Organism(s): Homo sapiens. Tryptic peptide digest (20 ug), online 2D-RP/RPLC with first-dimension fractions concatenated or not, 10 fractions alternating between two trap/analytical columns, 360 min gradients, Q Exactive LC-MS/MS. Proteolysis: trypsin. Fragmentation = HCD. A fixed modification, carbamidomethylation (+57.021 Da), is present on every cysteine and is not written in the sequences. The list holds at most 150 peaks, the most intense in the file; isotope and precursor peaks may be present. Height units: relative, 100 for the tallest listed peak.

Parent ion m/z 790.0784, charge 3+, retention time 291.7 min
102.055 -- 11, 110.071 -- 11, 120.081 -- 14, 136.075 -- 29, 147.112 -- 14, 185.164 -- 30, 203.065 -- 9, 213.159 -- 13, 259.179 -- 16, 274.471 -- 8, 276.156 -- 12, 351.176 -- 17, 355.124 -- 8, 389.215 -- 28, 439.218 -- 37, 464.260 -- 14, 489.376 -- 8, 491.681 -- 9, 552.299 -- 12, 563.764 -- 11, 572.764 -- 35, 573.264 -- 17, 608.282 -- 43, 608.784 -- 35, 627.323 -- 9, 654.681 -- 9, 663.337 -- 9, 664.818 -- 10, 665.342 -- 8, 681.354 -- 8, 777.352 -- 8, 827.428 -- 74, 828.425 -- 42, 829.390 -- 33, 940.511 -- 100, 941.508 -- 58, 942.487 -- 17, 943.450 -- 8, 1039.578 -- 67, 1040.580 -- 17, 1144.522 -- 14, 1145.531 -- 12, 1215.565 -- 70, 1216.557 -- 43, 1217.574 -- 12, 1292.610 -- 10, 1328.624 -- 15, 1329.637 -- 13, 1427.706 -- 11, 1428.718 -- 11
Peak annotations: 147.112 = y1 +K, 276.156 = y2 +E, 439.218 = y3 +Y, 552.299 = y4 +L, 827.428 = y6 +FQ, 940.511 = y7 +I, 1039.578 = y8 +V, 351.176 = b3 +VNH, 464.260 = b4 +L, 627.323 = b5 +Y, 829.390 = b7 +SD, 1144.522 = b10 +LSD, 572.764 = b10^2, 1215.565 = b11 +A, 608.282 = b11^2, 1328.624 = b12 +L, 664.818 = b12^2, 1427.706 = b13 +V, 663.337 = y5-NH3, 563.764 = b10-H2O^2, 185.164 = int LV-CO, 203.065 = int SD, 213.159 = int LV, 389.215 = int IFQ, 102.055 = imm. E, 110.071 = imm. H, 120.081 = imm. F, 136.075 = imm. Y, 573.264 = b10^2 M+1, 608.784 = b11^2 M+1, 828.425 = y6 M+1, 941.508 = y7 M+1, 1040.580 = y8 M+1, 1145.531 = b10 M+1, 1329.637 = b12 M+1, 1428.718 = b13 M+1
Leading candidate: VNHLYSDLSDALVIFQLYEK via the M+1 peak (0.90)
PTMs: none
Chemical formula: C110H167N25O33
Monoisotopic mass: 2366.2158 Da
Share of listed intensity explained: 85%
From protein: Plastin-2 (LCP1, P13796)
Residues: 413-432
Species: Homo sapiens
Measured neutral mass: 2367.213 Da (M+1 peak)